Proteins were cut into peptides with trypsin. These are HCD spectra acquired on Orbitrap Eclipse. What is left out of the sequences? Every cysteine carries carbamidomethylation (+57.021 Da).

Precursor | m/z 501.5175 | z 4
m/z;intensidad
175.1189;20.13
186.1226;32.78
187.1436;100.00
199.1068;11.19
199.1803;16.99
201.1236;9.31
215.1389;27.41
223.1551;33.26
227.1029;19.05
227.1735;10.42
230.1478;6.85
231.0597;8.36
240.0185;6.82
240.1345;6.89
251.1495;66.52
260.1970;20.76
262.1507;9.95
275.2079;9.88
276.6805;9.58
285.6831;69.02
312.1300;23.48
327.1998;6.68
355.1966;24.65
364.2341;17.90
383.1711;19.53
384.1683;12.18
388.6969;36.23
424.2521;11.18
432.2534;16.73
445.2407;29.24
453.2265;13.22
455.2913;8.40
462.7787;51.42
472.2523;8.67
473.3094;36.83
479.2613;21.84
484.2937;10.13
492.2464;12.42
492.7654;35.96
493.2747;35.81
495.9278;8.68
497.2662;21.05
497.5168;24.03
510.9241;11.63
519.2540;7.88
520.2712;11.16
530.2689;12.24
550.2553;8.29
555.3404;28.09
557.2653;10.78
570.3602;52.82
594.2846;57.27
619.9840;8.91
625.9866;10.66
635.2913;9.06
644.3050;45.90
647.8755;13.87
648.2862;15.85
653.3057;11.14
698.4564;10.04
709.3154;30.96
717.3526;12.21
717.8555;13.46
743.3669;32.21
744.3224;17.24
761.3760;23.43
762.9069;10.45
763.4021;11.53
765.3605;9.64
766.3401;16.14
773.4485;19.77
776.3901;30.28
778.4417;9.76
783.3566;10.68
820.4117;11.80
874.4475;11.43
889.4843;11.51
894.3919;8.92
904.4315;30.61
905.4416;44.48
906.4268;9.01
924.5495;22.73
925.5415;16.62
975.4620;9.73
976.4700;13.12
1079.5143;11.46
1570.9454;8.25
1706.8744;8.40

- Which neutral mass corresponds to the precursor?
  With 1.00728 as the proton mass, (m/z − 1.00728) × 4 = 2002.041 Da.

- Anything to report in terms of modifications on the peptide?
  The answer is no.

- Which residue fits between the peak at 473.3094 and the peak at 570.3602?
  Observed difference: 97.0508. Matching residue: proline (P). Residue mass: 97.0528.

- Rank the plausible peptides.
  {"HLLDDDGQGKPEKPPTKK": "99%"}

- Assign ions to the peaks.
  {"186.1226": "internal-GK", "199.1068": "internal-PT", "199.1803": "internal-LL-CO", "223.1551": "a2+", "227.1029": "internal-PE", "227.1735": "internal-LL", "230.1478": "internal-TK", "231.0597": "internal-DD", "240.1345": "b4++", "251.1495": "b2+", "275.2079": "y2+", "276.6805": "y5-H2O++", "285.6831": "y5++", "327.1998": "internal-PTK", "355.1966": "internal-KPE", "364.2341": "b3+", "424.2521": "internal-KPPT", "432.2534": "y12+++", "455.2913": "y4-H2O+", "462.7787": "y8++", "473.3094": "y4+", "479.2613": "b4+", "497.2662": "p-NH3++++", "497.5168": "p-NH3++++ isotope", "510.9241": "b14+++", "555.3404": "y10++", "570.3602": "y5+", "594.2846": "b5+", "644.3050": "b12-H2O++", "647.8755": "y12++", "653.3057": "b12++", "698.4564": "y6+", "709.3154": "b6+", "717.3526": "b13++", "717.8555": "b13++ isotope", "762.9069": "y14++", "763.4021": "y14++ isotope", "766.3401": "b7+", "820.4117": "y15++", "894.3919": "b8+", "924.5495": "y8+", "1079.5143": "b10+"}

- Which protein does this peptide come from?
  Calpastatin (Cast, A0A9J7FIS5), residues 702 to 719; number of other genes with the same peptide: 1.

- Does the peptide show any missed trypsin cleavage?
  missed=1; after K17.

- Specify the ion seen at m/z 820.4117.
  What appears at m/z 820.4117 is y15++, namely the last 15 residues (DDDGQGKPEKPPTKK), charge 2+.

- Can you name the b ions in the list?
  b2, b3, b4, b5, b6, b7, b8, b10, b12, b13 and b14.